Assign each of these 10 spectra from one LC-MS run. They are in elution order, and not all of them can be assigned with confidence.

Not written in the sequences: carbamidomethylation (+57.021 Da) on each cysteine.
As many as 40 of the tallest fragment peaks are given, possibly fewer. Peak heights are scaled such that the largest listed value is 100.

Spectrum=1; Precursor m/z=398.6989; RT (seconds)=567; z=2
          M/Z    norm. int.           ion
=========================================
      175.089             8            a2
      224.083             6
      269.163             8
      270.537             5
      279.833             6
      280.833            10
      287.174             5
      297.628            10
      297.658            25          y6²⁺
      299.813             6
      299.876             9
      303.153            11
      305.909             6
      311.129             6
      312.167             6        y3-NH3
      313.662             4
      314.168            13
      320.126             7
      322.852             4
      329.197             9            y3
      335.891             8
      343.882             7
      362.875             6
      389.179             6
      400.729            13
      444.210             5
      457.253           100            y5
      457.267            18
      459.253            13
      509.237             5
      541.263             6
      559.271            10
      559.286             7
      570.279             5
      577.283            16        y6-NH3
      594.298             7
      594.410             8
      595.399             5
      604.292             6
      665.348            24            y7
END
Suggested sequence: MAHGAPGR
P(correct): 0.99
Chemical formula: C32H53N13O9S | Cleavages seen: 4 of 7 | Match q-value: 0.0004 | Source protein: DNA polymerase III, delta' subunit (CCNA_01899, A0A0H3C919) | Residues: 211-218

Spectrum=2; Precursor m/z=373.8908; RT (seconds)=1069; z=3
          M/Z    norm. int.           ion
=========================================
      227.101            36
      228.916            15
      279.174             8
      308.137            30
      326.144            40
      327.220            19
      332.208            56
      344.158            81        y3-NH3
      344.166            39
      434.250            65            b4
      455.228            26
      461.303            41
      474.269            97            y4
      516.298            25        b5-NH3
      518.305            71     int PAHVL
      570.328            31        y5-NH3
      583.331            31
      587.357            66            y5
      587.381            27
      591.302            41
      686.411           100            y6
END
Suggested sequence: KPAHVLIEGR
P(correct): 0.90
Chemical formula: C50H86N16O13 | Cleavages seen: 3 of 9 | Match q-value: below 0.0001 | Source protein: Bifunctional NAD(P)H-hydrate repair enzyme (nnrE, A0A0H3C9N6) | Residues: 178-187

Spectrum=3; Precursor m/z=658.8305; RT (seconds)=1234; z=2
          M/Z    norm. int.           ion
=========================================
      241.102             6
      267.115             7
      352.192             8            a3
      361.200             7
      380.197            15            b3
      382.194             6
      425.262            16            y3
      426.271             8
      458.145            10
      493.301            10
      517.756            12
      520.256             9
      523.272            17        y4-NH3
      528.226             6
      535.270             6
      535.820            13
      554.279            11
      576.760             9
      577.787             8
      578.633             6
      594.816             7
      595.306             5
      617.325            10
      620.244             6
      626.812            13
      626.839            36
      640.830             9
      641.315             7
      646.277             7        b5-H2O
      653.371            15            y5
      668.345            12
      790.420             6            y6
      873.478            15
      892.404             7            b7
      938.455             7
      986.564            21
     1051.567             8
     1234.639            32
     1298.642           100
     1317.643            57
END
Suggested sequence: EHLM[+15.9949]HLDHLR
P(correct): 0.90
Chemical formula: C56H89N19O16S | Cleavages seen: 4 of 9 | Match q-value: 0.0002 | Source protein: Protein translocase subunit SecA (secA, B8H392) | Residues: 788-797

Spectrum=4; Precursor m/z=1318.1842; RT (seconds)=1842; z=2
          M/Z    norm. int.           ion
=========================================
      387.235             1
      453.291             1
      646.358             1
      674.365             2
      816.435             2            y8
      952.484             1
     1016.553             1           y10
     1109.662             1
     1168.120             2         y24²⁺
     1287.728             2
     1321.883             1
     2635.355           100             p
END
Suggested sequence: GAATPAEQAATPDAKPAATVPTLAGETK
P(correct): 0.60
Not ruled out: none of these, 0.40

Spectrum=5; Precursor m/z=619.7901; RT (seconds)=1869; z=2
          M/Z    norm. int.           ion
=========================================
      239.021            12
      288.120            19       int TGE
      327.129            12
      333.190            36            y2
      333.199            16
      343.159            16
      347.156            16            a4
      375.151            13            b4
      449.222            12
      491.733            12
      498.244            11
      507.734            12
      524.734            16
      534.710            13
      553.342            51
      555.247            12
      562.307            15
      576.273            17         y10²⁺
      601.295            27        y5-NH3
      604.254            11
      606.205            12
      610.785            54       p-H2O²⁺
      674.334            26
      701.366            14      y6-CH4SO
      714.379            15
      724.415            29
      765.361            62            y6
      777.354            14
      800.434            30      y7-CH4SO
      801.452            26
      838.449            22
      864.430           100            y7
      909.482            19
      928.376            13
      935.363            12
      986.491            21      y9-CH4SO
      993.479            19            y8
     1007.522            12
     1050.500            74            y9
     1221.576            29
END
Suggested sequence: STGEVM[+15.9949]GLDWK
P(correct): 0.99
Chemical formula: C53H83N13O19S | Cleavages seen: 6 of 10 | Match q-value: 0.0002 | Source protein: Carbamoyl phosphate synthase large chain (carB, Q9A4D6) | Residues: 929-939

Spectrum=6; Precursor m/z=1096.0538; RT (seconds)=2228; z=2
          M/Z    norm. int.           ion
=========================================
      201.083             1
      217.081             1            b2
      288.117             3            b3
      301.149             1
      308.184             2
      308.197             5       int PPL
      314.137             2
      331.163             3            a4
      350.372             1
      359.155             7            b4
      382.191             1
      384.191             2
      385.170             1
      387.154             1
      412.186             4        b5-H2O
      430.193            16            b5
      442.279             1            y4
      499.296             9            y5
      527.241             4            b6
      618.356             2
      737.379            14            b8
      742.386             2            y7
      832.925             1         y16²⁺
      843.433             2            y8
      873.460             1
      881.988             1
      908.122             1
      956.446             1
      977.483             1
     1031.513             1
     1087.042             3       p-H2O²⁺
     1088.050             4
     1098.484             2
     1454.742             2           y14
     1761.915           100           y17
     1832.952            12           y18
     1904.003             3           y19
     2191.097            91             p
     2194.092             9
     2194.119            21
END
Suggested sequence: TDAAAPPLPNASELTQDGPAVR
P(correct): 0.90
Chemical formula: C93H151N27O34 | Cleavages seen: 10 of 21 | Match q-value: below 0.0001 | Source protein: DNA polymerase I (polA, A0A0H3CCK5) | Residues: 2-23

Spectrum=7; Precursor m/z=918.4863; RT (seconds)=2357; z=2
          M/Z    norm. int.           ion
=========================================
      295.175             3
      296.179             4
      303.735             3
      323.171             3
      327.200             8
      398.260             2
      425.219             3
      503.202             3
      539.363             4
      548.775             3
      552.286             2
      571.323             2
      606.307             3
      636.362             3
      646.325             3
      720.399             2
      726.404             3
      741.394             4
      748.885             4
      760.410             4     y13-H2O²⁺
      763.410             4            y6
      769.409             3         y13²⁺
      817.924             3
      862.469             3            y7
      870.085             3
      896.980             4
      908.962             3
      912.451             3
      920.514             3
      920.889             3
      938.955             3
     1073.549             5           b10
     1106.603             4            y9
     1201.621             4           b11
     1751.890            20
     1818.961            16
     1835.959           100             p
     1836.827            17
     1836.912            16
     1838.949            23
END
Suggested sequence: AQVSDTKPFVQALFER
P(correct): 0.90
Chemical formula: C83H130N22O25 | Cleavages seen: 5 of 15 | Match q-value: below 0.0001 | Source protein: DNA primase (dnaG, A0A0H3CCD7) | Residues: 363-378

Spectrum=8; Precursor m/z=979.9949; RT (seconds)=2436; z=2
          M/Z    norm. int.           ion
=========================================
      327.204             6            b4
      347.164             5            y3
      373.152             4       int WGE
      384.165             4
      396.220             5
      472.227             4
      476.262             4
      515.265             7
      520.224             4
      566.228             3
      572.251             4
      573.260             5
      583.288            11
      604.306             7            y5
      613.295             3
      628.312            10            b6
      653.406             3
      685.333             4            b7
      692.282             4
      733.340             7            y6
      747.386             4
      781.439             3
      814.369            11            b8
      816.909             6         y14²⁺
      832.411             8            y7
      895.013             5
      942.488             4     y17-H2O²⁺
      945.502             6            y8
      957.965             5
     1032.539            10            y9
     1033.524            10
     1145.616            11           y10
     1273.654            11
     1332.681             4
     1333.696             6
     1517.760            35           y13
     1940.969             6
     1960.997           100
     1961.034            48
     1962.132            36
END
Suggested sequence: GGVIDWGELSLVEEKGDR
P(correct): 0.99
Chemical formula: C85H135N23O30 | Cleavages seen: 11 of 17 | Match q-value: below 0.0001 | Source protein: Methyltransferase (CCNA_01246, A0A0H3C7H4) | Residues: 272-289

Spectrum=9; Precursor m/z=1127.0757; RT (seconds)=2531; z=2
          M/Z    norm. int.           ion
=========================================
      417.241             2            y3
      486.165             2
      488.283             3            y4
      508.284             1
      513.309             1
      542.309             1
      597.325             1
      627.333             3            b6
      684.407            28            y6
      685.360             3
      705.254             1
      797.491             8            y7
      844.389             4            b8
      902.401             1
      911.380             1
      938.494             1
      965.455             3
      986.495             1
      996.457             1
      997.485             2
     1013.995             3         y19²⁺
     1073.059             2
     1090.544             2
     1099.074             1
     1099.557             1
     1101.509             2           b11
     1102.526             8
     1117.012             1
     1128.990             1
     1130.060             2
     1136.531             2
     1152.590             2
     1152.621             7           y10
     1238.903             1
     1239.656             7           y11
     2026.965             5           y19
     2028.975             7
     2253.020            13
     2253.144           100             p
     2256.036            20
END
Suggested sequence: ILVADDGCGLSPEELPVAIER
P(correct): 0.90
Chemical formula: C97H161N25O34S | Cleavages seen: 9 of 20 | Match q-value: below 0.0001 | Source protein: DNA mismatch repair protein MutL (mutL, B8H173) | Residues: 54-74

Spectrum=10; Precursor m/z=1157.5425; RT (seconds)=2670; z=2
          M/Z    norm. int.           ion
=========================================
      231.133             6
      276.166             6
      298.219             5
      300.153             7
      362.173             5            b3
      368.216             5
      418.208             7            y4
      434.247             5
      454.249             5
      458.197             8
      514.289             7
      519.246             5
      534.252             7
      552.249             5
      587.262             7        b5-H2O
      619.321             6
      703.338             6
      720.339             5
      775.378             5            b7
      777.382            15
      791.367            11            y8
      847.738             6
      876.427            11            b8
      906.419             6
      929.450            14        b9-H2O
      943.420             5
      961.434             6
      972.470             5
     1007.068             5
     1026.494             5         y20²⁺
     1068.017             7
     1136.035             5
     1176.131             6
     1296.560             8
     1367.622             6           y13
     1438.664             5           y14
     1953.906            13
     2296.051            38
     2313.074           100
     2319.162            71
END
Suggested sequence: DFVWGVATAAFQTEGSQTADGR
P(correct): 0.90
Chemical formula: C101H148N28O35 | Cleavages seen: 7 of 21 | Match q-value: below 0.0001 | Source protein: Beta-glucosidase (CCNA_02220, A0A0H3C9V1) | Residues: 44-65

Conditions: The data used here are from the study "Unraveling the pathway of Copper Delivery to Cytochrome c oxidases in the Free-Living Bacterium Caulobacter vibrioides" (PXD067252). The analysed material came from Caulobacter vibrioides NA1000. Sample conditions: strain: NA1000; material: whole cells. Protease for the digest: trypsin. MS instrument: timsTOF Pro.